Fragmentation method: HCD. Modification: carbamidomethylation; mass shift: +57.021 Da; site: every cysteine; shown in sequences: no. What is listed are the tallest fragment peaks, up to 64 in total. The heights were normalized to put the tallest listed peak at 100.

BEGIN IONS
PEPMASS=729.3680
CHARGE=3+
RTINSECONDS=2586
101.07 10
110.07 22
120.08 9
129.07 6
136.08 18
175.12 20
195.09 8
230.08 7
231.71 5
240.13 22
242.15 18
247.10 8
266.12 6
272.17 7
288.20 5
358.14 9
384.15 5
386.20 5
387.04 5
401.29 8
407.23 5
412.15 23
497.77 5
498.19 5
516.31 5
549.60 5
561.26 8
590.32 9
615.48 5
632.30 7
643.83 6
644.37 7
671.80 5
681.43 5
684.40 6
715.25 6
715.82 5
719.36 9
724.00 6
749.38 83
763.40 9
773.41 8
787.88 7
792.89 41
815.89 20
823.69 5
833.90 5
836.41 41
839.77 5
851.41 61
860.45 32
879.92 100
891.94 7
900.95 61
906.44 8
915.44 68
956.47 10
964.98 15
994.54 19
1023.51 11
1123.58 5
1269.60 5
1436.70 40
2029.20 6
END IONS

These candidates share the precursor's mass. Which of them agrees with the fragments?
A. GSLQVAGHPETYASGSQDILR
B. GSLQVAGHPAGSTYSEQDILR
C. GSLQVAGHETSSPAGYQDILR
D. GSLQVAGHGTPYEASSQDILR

The answer is B.

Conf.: confident, 99%
Matched peaks: 900.95 (y17++), 851.41 (y16++), 1436.70 (y13), 860.45 (y7), 110.07 (imm. H), 240.13 (b3-H2O), 175.12 (y1), 815.89 (y15++), 136.08 (imm. Y), 964.98 (y18++), 1023.51 (y8), 956.47 (y18-NH3++), 101.07 (imm. Q), 773.41 (y6), 401.29 (y3), 891.94 (y17-H2O++), 644.37 (y5), 266.12 (internal AGH), 516.31 (y4), 288.20 (y2), 386.20 (b4)